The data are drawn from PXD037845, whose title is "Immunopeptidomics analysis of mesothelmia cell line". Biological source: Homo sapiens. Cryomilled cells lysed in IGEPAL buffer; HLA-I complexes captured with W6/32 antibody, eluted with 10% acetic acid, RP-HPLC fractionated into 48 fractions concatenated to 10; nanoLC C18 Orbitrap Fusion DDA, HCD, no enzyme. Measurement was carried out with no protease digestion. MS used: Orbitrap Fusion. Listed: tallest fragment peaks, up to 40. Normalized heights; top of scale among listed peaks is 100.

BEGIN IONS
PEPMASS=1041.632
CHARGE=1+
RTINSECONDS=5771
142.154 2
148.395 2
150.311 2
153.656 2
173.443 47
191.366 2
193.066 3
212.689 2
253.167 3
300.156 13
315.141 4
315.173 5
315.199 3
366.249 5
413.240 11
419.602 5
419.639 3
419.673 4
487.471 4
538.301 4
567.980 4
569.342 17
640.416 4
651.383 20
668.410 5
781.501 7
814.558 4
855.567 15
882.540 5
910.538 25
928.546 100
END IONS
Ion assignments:
mz,ion
300.156,b3
413.240,b4
569.342,b5
640.416,a6
651.383,b6-NH3
668.410,b6
781.501,b7
855.567,y7
882.540,a8
910.538,b8
Plausible peptides:
  GEILRVIEI (prob. 99%)
Mods: none
Elemental formula: C47H84N12O14
Theoretical neutral mass: 1040.6230 Da
Matched intensity: 37%
Protein: WD repeat-containing protein 7 (WDR7, Q9Y4E6)
Residues: 1304-1312
Taxon: Homo sapiens
Precursor neutral mass: 1040.625 Da